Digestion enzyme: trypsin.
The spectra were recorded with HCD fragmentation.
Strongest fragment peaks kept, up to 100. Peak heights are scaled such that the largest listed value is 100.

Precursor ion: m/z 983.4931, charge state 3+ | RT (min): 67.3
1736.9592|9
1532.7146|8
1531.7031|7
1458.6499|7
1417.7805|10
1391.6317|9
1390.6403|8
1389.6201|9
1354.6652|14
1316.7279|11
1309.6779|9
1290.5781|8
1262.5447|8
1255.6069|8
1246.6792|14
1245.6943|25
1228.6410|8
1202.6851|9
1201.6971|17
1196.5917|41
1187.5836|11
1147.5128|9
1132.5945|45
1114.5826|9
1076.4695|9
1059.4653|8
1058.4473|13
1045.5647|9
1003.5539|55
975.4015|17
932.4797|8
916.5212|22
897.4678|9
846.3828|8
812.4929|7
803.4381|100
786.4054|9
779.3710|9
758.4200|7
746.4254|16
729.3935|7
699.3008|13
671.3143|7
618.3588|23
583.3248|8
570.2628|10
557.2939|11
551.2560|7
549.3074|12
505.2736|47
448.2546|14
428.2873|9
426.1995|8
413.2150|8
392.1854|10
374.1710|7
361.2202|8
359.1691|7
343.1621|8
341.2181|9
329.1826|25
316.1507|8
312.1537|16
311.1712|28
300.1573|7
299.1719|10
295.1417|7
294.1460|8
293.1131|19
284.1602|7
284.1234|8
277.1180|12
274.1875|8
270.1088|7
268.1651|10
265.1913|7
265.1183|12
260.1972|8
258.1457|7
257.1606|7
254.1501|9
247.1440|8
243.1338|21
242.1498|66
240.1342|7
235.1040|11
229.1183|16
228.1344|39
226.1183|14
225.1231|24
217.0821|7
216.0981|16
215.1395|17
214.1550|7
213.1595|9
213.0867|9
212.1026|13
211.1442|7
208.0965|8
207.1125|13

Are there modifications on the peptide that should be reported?
No, none to report.

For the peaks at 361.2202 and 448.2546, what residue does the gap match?
The spacing of 87.0344 matches serine (S), whose residue mass is 87.0320.

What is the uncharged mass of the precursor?
2947.457 Da; that is (m/z − 1.00728) times 3.

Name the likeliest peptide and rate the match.
1. LQSLDPSNRDEFETALESLGQIGSSVR, 99%

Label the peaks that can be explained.
213.09: DP internal, 214.16: a2, 215.14: LE-CO internal, 216.10: QS internal, 217.08: ES internal, 225.12: b2-NH3, 229.12: LD internal, 240.13: SLG-H2O internal, 242.15: b2, 243.13: LE internal, 257.16: y2-NH3, 258.15: SLG internal, 274.19: y2, 277.12: EF internal, 299.17: LGQ internal, 311.17: b3-H2O, 312.15: b3-NH3, 316.15: SLD internal, 329.18: b3, 361.22: y3, 448.25: y4, 505.27: y5, 557.29: b5, 570.26: PSNRD internal, 618.36: y6, 729.39: y7-NH3, 786.41: y8-NH3, 803.44: y8, 916.52: y9, 1003.55: y10, 1114.58: y11-H2O, 1132.59: y11, 1187.58: y22-H2O++, 1196.59: y22++, 1316.73: y13, 1531.70: b13, 1532.71: b13 isotope

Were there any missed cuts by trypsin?
Missed sites: 1, after R9.

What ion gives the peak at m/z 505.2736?
Peak m/z 505.2736 -> y5: the last 5 residues (GSSVR), charge 1+.

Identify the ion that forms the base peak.
m/z 803.4381 = y8; the last 8 residues (GQIGSSVR), charge 1+.